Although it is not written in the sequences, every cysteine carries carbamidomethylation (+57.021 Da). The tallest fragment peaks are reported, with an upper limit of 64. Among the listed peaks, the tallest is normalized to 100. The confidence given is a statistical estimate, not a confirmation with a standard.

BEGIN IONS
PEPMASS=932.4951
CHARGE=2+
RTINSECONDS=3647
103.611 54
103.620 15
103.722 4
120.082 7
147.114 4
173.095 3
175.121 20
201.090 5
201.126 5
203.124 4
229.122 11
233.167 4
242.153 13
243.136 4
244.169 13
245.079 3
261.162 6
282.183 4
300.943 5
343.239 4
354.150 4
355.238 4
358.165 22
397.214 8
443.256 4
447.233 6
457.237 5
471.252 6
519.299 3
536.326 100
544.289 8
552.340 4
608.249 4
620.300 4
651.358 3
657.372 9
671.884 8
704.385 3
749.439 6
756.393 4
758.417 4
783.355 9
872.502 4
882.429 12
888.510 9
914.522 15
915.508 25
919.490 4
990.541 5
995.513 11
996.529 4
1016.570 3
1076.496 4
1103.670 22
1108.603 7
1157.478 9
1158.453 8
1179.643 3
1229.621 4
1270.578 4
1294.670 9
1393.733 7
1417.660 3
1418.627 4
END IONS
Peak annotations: [(147.114, "y1+"), (620.300, "y5+"), (783.355, "y6+"), (882.429, "y7+"), (995.513, "y8+"), (1108.603, "y9+"), (1179.643, "y10+"), (1294.670, "y11+"), (1393.733, "y12+"), (229.122, "b2+"), (358.165, "b3+"), (471.252, "b4+"), (756.393, "b7+"), (201.126, "a2+"), (443.256, "a4+")]
Leading candidate: LDEIVDALIVYDQTEK (prob. 99%)
Modifications: none
Monoisotopic mass: 1862.9513 Da
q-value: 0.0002
Protein's organism: Carnobacterium maltaromaticum
Measured neutral mass: 1862.976 Da
Order taken from the database: L1-D2, D12-E15

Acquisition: Experimental condition: material: bacterial cells; medium: meat simulation medium; time: exponential growth phase. Digested with trypsin. Acquisition details: instrument Q Exactive HF-X, fragmentation HCD.